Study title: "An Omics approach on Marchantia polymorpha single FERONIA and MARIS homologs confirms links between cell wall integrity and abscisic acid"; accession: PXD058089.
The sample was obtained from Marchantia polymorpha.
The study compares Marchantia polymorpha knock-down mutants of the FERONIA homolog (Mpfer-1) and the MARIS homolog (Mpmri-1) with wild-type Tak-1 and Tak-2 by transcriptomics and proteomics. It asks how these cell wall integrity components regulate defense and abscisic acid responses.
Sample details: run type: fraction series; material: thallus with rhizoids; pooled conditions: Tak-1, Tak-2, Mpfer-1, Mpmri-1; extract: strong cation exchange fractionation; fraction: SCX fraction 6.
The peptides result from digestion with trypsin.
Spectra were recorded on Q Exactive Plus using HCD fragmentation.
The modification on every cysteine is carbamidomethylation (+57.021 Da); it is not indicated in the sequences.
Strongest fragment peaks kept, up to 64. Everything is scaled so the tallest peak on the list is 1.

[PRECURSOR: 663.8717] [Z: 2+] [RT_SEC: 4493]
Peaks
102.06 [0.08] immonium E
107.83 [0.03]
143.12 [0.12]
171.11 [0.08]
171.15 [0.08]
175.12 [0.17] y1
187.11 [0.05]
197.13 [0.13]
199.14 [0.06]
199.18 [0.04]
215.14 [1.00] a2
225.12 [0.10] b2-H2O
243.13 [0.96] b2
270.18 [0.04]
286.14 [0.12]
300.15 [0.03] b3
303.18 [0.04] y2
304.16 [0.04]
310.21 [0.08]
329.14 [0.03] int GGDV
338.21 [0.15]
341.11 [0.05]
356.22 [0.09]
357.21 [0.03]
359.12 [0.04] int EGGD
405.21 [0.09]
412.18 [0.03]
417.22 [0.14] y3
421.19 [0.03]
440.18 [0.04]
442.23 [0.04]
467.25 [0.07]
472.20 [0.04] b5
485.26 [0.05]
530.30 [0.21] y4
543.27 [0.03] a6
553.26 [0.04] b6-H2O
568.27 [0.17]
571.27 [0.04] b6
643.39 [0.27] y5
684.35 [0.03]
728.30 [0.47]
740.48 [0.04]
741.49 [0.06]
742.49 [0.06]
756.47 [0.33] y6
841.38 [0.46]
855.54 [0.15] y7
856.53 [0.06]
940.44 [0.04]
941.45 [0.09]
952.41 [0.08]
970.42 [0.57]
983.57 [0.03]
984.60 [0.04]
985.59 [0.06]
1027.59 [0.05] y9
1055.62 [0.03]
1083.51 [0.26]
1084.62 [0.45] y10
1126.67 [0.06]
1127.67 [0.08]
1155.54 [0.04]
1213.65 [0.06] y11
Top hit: LEGGDVLLLNQR, probability 0.99
Modified residues: none
Molecular formula: C57H99N17O19
Calculated mass: 1325.7303 Da
Mass error: -1.1 ppm
Matched intensity: 50%
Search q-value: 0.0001
Probably co-isolated: ELIELCYTER/2 at m/z 663.32, with 304.16 -> y2; 356.22 -> b3; 405.21 -> y3; 485.26 -> b4; 568.27 -> y4; 728.30 -> y5; 841.38 -> y6; 970.42 -> y7; 1083.51 -> y8